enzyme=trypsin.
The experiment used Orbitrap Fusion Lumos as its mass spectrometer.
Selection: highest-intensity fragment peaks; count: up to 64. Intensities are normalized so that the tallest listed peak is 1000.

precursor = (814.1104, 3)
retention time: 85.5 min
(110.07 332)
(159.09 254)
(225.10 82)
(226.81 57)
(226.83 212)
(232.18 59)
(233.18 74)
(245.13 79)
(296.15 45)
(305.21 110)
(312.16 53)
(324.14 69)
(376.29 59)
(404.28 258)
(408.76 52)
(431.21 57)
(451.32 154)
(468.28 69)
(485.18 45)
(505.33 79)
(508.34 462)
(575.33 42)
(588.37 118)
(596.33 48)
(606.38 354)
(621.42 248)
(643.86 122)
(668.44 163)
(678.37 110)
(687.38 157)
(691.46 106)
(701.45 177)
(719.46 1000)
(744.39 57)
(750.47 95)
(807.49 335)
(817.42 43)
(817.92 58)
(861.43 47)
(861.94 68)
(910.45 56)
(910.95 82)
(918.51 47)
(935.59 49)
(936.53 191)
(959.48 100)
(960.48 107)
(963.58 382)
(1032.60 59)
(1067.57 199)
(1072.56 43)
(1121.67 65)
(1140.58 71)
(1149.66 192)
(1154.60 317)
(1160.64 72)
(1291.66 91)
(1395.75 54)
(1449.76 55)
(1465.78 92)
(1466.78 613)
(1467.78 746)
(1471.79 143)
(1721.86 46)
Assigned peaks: 451.32 is y1 | 508.34 is y2 | 621.42 is y3 | 750.47 is y4 | 807.49 is y5 | 936.53 is y6 | 1067.57 is y7 | 1154.60 is y8 | 1291.66 is y9 | 1721.86 is y12 | 861.43 is y12(2+) | 404.28 is b1 | 505.33 is b2 | 606.38 is b3 | 719.46 is b4 | 963.58 is b6 | 1149.66 is b7 | 643.86 is b8(2+) | 687.38 is b9(2+) | 817.42 is b11(2+) | 910.45 is b13(2+) | 918.51 is y6-H2O | 588.37 is b3-H2O | 701.45 is b4-H2O | 678.37 is b9-H2O(2+) | 376.29 is a1 | 691.46 is a4 | 935.59 is a6 | 1121.67 is a7 | 225.10 is internal HS | 245.13 is internal PF | 296.15 is internal WH-CO | 324.14 is internal WH | 431.21 is internal PFW | 485.18 is internal HSME | 110.07 is immonium H | 159.09 is immonium W | 305.21 is intact tag | 817.92 is b11(2+) isotope | 861.94 is y12(2+) isotope | 910.95 is b13(2+) isotope
Leading candidate: (tmtpro)-VTTIPFWHSMEGELGK(tmtpro)
How sure: 99%
Elemental formula: C100[13C]14H176N22[15N]4O30S
Monoisotopic mass: 2439.3117 Da
Mass error: -1.0 ppm
Explained intensity: 69%
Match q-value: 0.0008
Measured neutral mass: 2439.309 Da
Residues whose order the peaks leave open: P5-F6